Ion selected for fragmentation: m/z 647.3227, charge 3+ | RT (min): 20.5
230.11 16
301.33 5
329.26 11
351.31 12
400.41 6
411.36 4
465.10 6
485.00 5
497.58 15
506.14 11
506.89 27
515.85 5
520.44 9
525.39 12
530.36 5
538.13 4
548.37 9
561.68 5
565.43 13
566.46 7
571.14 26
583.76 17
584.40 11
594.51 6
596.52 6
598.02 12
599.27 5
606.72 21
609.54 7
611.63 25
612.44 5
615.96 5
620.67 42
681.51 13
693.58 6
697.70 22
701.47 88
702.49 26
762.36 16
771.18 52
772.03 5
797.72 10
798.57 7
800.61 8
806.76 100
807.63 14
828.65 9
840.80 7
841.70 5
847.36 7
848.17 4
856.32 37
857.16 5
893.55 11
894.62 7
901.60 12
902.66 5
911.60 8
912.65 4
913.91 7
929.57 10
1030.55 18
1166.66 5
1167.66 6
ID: [Carbamidomethyl]-GDVAFVKHQTVPQNTGGK
Chance of being right: 0.50
Not ruled out: GD[Carbamidomethyl]VAFVKHQTVPQNTGGK [0.30]; another sequence or form [0.20]
Neutral mass: 1938.946 Da
Annotated peaks, assuming the first:
230.11 16 b2
301.33 5 a3
329.26 11 b3
351.31 12 y7++
400.41 6 b4
411.36 4 ?
465.10 6 ?
485.00 5 ?
497.58 15 ?
506.14 11 ?
506.89 27 ?
515.85 5 ?
520.44 9 b9++
525.39 12 ?
530.36 5 ?
538.13 4 ?
548.37 9 ?
561.68 5 ?
565.43 13 ?
566.46 7 ?
571.14 26 b10++ or y16+++
583.76 17 y11++
584.40 11 ?
594.51 6 ?
596.52 6 ?
598.02 12 ?
599.27 5 ?
606.72 21 ?
609.54 7 ?
611.63 25 b11-H2O++
612.44 5 ?
615.96 5 ?
620.67 42 b11++
681.51 13 ?
693.58 6 ?
697.70 22 y13++
701.47 88 y7
702.49 26 y7 isotope
762.36 16 ?
771.18 52 y14++
772.03 5 ?
797.72 10 y15-H2O++
798.57 7 ?
800.61 8 y8
806.76 100 y15++
807.63 14 ?
828.65 9 ?
840.80 7 b15++
841.70 5 ?
847.36 7 ?
848.17 4 ?
856.32 37 y16++
857.16 5 ?
893.55 11 b8-H2O
894.62 7 ?
901.60 12 y9
902.66 5 y9 isotope
911.60 8 b8
912.65 4 b8 isotope
913.91 7 y17++
929.57 10 ?
1030.55 18 ?
1166.66 5 y11
1167.66 6 ?

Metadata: Taxonomy: Homo sapiens. Recorded for this sample: material: cerebrospinal fluid; clinical group: pneumococcal meningitis; time: hospital admission, before antibiotics. Proteins were subjected to digestion with trypsin. MS2 spectra: CID, acquired on LTQ Orbitrap. Expect fragment mass errors of up to 0.5 m/z.